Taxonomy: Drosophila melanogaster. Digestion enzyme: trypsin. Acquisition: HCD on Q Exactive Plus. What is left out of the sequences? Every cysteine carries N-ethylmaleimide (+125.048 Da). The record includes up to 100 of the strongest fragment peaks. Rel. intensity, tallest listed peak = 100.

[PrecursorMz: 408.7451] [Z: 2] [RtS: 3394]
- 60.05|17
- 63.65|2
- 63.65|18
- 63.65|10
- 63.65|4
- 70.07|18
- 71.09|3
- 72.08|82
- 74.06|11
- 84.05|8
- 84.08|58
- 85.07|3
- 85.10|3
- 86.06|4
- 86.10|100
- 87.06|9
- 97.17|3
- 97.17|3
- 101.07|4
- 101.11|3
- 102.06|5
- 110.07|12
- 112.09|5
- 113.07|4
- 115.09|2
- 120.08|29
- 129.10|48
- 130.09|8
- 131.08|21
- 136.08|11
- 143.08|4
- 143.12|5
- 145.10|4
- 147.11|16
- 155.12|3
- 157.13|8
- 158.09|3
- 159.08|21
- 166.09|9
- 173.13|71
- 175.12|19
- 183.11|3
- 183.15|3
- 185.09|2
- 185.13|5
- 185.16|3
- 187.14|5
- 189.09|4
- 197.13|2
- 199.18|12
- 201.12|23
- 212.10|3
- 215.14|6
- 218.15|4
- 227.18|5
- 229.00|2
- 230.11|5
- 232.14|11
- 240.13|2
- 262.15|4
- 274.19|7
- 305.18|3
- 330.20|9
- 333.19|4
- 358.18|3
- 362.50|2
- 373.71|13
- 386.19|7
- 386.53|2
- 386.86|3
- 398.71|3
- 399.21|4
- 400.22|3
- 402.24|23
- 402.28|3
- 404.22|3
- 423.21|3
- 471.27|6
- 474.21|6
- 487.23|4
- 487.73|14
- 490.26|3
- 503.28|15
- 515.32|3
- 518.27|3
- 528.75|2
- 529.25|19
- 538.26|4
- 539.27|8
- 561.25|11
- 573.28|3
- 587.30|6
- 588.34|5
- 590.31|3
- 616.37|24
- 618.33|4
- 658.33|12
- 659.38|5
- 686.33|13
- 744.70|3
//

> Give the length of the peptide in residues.
8 residues long.

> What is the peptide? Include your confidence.
SLITPSAK (99%)

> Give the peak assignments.
- 147.11: y(1)
- 218.15: y(2)
- 305.18: y(3)
- 402.24: y(4)
- 503.28: y(5)
- 616.37: y(6)
- 201.12: b(2)
- 129.10: y(1)-H2O
- 130.09: y(1)-NH3
- 183.11: b(2)-H2O
- 60.05: a(1)
- 173.13: a(2)
- 70.07: imm(P)
- 74.06: imm(T)
- 84.08: imm(K-NH3)
- 86.10: imm(L/I)
- 101.11: imm(K)
Probable co-eluting peptide: SAAIACR (2+), giving b(2) 159.08, y(1) 175.12, b(3) 230.11, y(3) 474.21, y(4) 587.30, y(5) 658.33